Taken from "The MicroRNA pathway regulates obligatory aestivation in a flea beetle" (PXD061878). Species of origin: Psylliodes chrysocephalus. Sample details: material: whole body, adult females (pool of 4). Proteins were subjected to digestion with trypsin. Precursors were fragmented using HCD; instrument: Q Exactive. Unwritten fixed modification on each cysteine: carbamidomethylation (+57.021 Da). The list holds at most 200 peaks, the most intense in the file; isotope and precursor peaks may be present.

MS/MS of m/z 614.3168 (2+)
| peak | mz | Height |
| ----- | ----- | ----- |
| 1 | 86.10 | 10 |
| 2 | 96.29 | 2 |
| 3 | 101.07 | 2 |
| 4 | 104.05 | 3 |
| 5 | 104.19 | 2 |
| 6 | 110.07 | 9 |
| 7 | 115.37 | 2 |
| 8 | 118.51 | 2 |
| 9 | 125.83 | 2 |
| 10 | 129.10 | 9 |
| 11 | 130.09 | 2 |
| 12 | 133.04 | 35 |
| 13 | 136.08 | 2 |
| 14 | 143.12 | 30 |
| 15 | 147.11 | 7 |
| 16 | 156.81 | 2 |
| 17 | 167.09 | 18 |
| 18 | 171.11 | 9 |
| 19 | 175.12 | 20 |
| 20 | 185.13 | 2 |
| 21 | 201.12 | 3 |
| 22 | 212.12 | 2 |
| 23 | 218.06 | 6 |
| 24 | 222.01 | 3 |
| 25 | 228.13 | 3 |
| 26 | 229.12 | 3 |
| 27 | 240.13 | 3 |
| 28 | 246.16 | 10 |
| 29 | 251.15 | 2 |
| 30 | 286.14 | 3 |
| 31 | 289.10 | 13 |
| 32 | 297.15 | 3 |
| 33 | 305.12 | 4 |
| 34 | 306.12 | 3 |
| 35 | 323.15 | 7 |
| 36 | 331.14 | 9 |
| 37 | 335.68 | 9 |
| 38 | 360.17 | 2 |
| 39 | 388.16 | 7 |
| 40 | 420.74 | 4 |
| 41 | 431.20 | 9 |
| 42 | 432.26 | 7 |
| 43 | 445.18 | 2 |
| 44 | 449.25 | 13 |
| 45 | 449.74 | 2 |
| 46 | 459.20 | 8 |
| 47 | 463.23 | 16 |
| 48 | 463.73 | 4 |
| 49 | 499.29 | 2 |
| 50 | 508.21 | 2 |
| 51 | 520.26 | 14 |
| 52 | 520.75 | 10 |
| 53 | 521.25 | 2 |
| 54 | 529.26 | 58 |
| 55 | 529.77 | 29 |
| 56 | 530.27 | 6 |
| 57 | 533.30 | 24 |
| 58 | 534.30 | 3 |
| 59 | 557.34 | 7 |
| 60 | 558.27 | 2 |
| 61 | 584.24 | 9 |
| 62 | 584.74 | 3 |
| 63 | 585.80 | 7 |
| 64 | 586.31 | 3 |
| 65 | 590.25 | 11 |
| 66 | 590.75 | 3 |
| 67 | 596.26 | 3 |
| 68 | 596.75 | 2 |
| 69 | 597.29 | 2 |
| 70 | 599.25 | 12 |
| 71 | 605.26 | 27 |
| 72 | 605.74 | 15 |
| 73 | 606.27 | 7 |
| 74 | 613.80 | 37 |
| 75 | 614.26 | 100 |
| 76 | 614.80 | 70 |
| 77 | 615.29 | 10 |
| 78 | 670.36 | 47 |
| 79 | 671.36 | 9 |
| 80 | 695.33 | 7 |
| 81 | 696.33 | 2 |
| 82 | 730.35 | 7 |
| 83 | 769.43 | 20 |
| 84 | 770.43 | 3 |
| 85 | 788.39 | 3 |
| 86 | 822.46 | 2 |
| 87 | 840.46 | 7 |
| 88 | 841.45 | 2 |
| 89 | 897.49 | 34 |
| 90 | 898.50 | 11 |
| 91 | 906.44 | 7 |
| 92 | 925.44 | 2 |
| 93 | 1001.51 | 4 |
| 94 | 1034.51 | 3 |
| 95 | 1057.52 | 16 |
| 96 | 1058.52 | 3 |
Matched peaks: 175.12 (y1) | 246.16 (y2) | 432.26 (y4) | 533.30 (y5) | 670.36 (y6) | 335.68 (y6(2+)) | 769.43 (y7) | 840.46 (y8) | 420.74 (y8(2+)) | 897.49 (y9) | 449.25 (y9(2+)) | 1057.52 (y10) | 529.26 (y10(2+)) | 585.80 (y11(2+)) | 171.11 (b2) | 331.14 (b3) | 388.16 (b4) | 459.20 (b5) | 558.27 (b6) | 695.33 (b7) | 822.46 (y8-H2O) | 520.26 (y10-H2O(2+)) | 520.75 (y10-NH3(2+)) | 143.12 (a2) | 360.17 (a4) | 530.27 (a6) | 218.06 (int(CG)) | 228.13 (int(GAV)) | 289.10 (int(CGA)) | 86.10 (L/I immonium) | 110.07 (H immonium) | 133.04 (C(cam) immonium) | 521.25 (y10-NH3(2+)+i) | 529.77 (y10(2+)+i) | 534.30 (y5+i) | 586.31 (y11(2+)+i) | 671.36 (y6+i) | 696.33 (b7+i) | 770.43 (y7+i) | 898.50 (y9+i) | 1058.52 (y10+i)
Proposed sequence: GLCGAVHTSVAR
Match confidence: almost certain, 99%
Other contenders: n/a
Formula: C50H86N18O16S; Calculated monoisotopic mass: 1226.6190 Da; Precursor mass error: +0.0 ppm; Share of listed intensity explained: 52%; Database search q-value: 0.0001; Precursor neutral mass: 1226.619 Da